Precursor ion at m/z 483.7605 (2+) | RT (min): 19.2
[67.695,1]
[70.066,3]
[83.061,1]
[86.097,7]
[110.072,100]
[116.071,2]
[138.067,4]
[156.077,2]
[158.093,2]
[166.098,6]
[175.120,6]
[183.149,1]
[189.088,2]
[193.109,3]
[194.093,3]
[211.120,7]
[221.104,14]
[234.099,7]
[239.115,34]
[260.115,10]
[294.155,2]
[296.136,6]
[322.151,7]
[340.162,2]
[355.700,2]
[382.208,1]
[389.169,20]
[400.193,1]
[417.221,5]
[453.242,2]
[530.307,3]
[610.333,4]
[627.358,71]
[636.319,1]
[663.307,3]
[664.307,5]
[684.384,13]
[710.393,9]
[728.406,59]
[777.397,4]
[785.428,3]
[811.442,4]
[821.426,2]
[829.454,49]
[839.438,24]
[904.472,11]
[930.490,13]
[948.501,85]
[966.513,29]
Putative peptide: HTTPIGNAR (prob. 99%)
Elemental formula: C40H67N15O13
Cleavages seen: 6 of 8
Protein: Phosphatase and actin regulator 4 (PHACTR4, Q8IZ21)
Location: 107-115
Explained peaks:
[67.695,1] [unassigned]
[70.066,3] [immonium P]
[83.061,1] [unassigned]
[86.097,7] [immonium L/I]
[110.072,100] [immonium H]
[116.071,2] [unassigned]
[138.067,4] [unassigned]
[156.077,2] [unassigned]
[158.093,2] [y1-NH3]
[166.098,6] [unassigned]
[175.120,6] [y1]
[183.149,1] [unassigned]
[189.088,2] [unassigned]
[193.109,3] [unassigned]
[194.093,3] [unassigned]
[211.120,7] [a2]
[221.104,14] [b2-H2O]
[234.099,7] [unassigned]
[239.115,34] [b2]
[260.115,10] [unassigned]
[294.155,2] [unassigned]
[296.136,6] [unassigned]
[322.151,7] [b3-H2O]
[340.162,2] [b3]
[355.700,2] [y7-H2O++]
[382.208,1] [int(PIGN)]
[389.169,20] [unassigned]
[400.193,1] [y4-NH3]
[417.221,5] [y4]
[453.242,2] [unassigned]
[530.307,3] [y5]
[610.333,4] [y6-NH3]
[627.358,71] [y6]
[636.319,1] [unassigned]
[663.307,3] [unassigned]
[664.307,5] [unassigned]
[684.384,13] [unassigned]
[710.393,9] [y7-H2O]
[728.406,59] [y7]
[777.397,4] [unassigned]
[785.428,3] [unassigned]
[811.442,4] [y8-H2O]
[821.426,2] [unassigned]
[829.454,49] [y8]
[839.438,24] [unassigned]
[904.472,11] [unassigned]
[930.490,13] [unassigned]
[948.501,85] [unassigned]
[966.513,29] [prec]

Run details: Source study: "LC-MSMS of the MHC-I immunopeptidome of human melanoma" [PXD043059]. Origin (species): Homo sapiens. Sample conditions: extract: MHC class I immunoprecipitated peptides. Digestion: none; peptides measured without protease treatment. Mass spectrometer used: orbitrap.